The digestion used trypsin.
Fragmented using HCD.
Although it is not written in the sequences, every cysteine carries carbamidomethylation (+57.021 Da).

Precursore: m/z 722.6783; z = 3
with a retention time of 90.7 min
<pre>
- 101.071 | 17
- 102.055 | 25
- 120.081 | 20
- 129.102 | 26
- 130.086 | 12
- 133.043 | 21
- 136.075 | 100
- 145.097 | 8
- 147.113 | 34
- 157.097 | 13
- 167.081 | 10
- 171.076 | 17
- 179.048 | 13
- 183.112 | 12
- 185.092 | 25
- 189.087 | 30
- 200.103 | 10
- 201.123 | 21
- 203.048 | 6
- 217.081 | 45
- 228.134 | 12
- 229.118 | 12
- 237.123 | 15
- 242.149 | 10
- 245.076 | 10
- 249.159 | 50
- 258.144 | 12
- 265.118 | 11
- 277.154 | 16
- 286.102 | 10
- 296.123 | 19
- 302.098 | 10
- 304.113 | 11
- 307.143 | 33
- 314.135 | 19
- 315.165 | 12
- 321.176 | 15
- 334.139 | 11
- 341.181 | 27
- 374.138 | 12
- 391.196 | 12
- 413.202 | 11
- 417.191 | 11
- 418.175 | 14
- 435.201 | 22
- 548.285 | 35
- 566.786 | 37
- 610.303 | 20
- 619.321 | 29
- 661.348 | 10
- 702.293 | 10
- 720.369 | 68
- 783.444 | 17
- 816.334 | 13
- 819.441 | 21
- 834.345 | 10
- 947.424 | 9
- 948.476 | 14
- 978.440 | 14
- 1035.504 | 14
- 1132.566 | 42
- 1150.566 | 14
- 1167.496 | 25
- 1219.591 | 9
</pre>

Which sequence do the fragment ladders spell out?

Taking the precursor at m/z 722.6783 with its charge of 3+, we get a neutral mass of 2165.013 Da.

The y-ion series, read from the C-terminus, with a start of 19.018 (water plus a proton):
y1 147.113: +128.095 = K
y2 307.143: +160.030 = C(+57.02)
y3 435.201: +128.058 = Q
y4 548.285: +113.084 = L/I
y5 619.321: +71.036 = A
y6 720.369: +101.048 = T
y7 819.441: +99.072 = V
y8 948.476: +129.035 = E
y9 1035.504: +87.028 = S
y10 1132.566: +97.062 = P
y11 1219.591: +87.025 = S
From the final y ion to the full peptide (MH+): 946.43 = a stretch that the mass alone does not identify

Take a proton (1.007) as the start and read the b series from the N-terminus:
b2 217.081: +216.074 = a gap that could be D + T, or E + S
b3 304.113: +87.032 = S
b 834.345: +530.232 = a stretch that the mass alone does not identify
b 947.424: +113.079 = L/I

Sequence with mass gaps: <gap 216.074>S<gap 530.232>LSPSEVTALQCK. Mass does not tell L from I, so L stands for either.

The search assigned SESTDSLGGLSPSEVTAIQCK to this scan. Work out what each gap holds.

216.074 Da is SE, whose residues add up to 216.075.
530.232 Da is TDSLGG, whose residues add up to 530.234.
Calculated mass 2165.016 Da; observed 2165.013 Da.

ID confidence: 99%
Assignments: 101.071 (immonium Q) | 102.055 (immonium E) | 129.102 (y1-H2O) | 130.086 (y1-NH3) | 133.043 (immonium C(cam)) | 147.113 (y1) | 157.097 (internal SP-CO) | 167.081 (internal SP-H2O) | 183.112 (internal SL-H2O) | 185.092 (internal SP) | 189.087 (a2) | 201.123 (internal SL) | 217.081 (b2) | 228.134 (internal LGG) | 229.118 (internal EV) | 242.149 (internal IQ) | 258.144 (internal SLG) | 286.102 (b3-H2O) | 296.123 (internal PSE-H2O) | 304.113 (b3) | 307.143 (y2) | 314.135 (internal PSE) | 315.165 (internal SLGG) | 413.202 (internal PSEV) | 417.191 (y3-H2O) | 418.175 (y3-NH3) | 435.201 (y3) | 548.285 (y4) | 566.786 (y10^2) | 610.303 (y11^2) | 619.321 (y5) | 702.293 (b7-H2O) | 720.369 (y6) | 816.334 (b9-H2O) | 819.441 (y7) | 834.345 (b9) | 947.424 (b10) | 948.476 (y8) | 1035.504 (y9) | 1132.566 (y10) | 1219.591 (y11)